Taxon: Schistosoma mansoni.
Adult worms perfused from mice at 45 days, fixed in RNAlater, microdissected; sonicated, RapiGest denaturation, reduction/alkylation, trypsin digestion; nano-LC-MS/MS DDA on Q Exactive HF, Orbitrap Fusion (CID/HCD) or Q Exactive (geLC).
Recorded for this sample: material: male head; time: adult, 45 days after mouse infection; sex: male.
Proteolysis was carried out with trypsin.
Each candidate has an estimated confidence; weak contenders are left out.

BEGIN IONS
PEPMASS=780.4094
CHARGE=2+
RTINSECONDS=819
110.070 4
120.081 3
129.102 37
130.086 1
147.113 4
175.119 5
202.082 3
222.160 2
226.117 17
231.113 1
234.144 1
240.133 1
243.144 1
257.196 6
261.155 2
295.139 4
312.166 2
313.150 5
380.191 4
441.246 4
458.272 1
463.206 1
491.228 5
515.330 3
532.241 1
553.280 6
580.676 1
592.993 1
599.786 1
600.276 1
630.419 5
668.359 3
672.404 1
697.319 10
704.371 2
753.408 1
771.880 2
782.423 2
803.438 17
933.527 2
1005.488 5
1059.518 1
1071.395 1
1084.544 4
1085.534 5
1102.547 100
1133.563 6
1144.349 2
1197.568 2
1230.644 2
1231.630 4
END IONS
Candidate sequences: {"SNKKPSDVGGTTVNR": 0.99}
Chemical formula: C63H110N22O24
Theoretical neutral mass: 1558.8063 Da
Cleavages seen: 7 of 14
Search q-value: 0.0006
Residues the ladder does not order: S1-N2, S6-D7, G9-N14
Ion assignments: [(175.119, "y(1)+"), (202.082, "b(2)+"), (243.144, "internal NK"), (257.196, "internal KK"), (312.166, "b(3)-H2O+"), (313.150, "b(3)-NH3+"), (441.246, "b(4)-NH3+"), (458.272, "b(4)+"), (704.371, "y(7)+"), (803.438, "y(8)+"), (1005.488, "y(10)+"), (1084.544, "y(11)-H2O+"), (1102.547, "y(11)+"), (1230.644, "y(12)+")]